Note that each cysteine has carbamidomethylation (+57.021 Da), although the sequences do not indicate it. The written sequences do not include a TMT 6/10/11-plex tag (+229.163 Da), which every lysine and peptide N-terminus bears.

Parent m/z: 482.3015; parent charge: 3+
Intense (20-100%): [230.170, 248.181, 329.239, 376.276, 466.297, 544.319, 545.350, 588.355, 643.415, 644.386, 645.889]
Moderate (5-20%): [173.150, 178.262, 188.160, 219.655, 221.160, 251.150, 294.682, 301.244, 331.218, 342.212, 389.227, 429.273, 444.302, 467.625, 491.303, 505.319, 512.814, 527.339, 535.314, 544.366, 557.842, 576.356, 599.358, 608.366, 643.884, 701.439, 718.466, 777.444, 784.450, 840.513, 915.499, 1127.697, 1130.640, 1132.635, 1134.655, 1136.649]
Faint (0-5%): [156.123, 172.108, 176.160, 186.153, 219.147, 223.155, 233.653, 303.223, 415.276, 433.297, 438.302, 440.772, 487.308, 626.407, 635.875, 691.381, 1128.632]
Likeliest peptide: TITVGRPDK (prob. 99%)
Monoisotopic mass: 1443.8815 Da
Mass error: +0.8 ppm
Matched intensity: 38%
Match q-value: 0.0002
Neutral mass: 1443.883 Da
Annotation:
376.276  y1
491.303  y2
588.355  y3
294.682  y3++
557.842  y8++
331.218  b1
444.302  b2
545.350  b3
701.439  b5
429.273  b6++
535.314  b8++
784.450  y5-NH3
527.339  b3-H2O
626.407  b4-H2O
840.513  b6-NH3
303.223  a1
230.170  cleaved tag

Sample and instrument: organism=Cricetulus griseus. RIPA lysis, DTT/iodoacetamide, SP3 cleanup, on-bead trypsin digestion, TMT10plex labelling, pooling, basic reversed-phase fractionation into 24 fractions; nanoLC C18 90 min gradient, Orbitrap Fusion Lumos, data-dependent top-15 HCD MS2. Sample details: tmt channels: CHO-K1-IgG cells, CHL-YN-IgG cells, lung tissue (triplicates); fraction: 12. Proteolysis was carried out with trypsin. The instrument in this experiment was Orbitrap Fusion Lumos; ions were fragmented by HCD.